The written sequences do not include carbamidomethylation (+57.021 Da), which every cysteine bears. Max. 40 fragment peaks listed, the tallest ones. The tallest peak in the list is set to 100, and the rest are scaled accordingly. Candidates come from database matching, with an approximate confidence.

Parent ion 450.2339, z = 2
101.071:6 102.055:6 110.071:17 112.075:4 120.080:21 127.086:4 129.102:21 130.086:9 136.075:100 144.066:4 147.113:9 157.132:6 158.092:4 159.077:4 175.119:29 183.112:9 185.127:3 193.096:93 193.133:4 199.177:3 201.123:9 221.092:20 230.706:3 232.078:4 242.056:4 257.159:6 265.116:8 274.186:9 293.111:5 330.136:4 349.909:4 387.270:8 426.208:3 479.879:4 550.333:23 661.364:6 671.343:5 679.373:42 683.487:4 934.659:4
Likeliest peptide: GYEYIVR
Chance of being right: 0.99
Modifications: none | Elemental formula: C42H62N10O12 | Theoretical neutral mass: 898.4549 Da | Precursor mass error: -1.8 ppm | Backbone bonds with an ion: 5 of 6 | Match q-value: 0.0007 | Protein match: Serine/threonine-protein kinase ATR (ATR, Q13535) | Measured neutral mass: 898.453 Da
Interpreted peaks:
y1 175.119
y2 274.186
y3 387.270
y4 550.333
y5 679.373
b2 221.092
y1-17 158.092
y2-17 257.159
y5-18 661.364
a2 193.096
int YE-28 265.116
int YE 293.111
Imm-E 102.055
Imm-Y 136.075

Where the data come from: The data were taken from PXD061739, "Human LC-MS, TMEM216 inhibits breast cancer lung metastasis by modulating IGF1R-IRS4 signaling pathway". This one is from Homo sapiens. Cleavage enzyme: trypsin. Measured on Q Exactive (HCD).